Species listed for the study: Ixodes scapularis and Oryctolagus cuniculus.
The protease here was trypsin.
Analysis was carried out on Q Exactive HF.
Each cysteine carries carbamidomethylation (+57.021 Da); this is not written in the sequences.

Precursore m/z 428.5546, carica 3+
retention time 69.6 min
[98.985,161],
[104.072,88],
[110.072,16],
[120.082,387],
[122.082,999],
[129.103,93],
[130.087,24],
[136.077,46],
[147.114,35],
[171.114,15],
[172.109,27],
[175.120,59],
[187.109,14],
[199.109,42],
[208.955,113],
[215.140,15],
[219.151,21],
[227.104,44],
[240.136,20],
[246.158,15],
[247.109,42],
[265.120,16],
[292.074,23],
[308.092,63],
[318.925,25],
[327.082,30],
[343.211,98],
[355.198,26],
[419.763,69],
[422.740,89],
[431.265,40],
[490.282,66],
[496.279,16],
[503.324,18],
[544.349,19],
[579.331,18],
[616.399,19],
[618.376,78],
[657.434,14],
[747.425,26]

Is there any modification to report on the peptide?
No modifications to list.

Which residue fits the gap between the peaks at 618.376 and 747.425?
For a gap of 129.049, the match is glutamate (E), with residue mass 129.043.

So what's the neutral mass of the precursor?
From (m/z − 1.00728) × 3 we get 1282.642 Da.

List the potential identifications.
1. EYFPEKFPAR, 0.99

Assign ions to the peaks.
y1 +R = 175.120, y2 +A = 246.158, y3 +P = 343.211, y3 2+ = 172.109, y4 +F = 490.282, y5 +K = 618.376, y6 +E = 747.425, y7 2+ +P = 422.740, y8 2+ +F = 496.279, a2 = 265.120, PEK internal = 355.198, immonium F = 120.082, immonium Y = 136.077

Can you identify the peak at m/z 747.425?
Ion y6 is the peak at m/z 747.425: the last 6 residues (EKFPAR), charge 1+.

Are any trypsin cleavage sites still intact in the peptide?
missed=1; after K6.

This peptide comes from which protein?
Uncharacterized protein (IscW_ISCW022510, B7QB78, Ixodes scapularis), residues 22 to 31.